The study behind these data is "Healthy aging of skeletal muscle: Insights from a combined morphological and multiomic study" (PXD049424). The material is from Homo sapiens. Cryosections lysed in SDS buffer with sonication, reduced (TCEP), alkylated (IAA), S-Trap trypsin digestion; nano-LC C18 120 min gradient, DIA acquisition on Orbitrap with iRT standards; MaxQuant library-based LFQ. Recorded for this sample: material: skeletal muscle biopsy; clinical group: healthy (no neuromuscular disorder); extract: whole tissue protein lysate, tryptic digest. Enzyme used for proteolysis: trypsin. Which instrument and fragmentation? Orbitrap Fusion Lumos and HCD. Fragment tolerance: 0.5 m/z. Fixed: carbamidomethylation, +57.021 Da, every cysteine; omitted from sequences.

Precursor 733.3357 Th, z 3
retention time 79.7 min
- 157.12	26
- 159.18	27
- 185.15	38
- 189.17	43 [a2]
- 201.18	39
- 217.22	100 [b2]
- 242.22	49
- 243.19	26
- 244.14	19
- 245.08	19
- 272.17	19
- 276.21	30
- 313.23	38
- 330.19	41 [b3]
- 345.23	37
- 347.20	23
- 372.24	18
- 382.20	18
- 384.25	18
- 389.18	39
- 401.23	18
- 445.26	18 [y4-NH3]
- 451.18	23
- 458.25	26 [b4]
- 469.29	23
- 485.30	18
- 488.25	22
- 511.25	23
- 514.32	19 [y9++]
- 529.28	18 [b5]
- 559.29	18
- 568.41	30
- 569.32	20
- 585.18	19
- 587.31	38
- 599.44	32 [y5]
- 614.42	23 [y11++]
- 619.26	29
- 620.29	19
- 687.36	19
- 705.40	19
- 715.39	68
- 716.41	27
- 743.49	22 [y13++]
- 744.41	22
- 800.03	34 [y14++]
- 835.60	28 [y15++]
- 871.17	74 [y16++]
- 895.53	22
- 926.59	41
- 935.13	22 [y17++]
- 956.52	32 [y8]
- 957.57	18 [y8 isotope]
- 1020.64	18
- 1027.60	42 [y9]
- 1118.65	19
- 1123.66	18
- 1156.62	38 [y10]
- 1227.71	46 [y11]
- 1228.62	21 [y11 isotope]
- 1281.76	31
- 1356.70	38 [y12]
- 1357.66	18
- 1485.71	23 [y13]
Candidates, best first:
* SELQAALEEAEAS[Formyl]LEHEEGK - 0.85
* none of these - 0.15
Mods: formylation on S13
Matched intensity: 41%
Bond coverage: 12 of 19
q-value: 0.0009
Source protein: Myosin-1 (MYH1, P12882)
Neutral mass: 2196.985 Da
Residues whose order the peaks leave open: S1-E2, S13-E15, H16-K20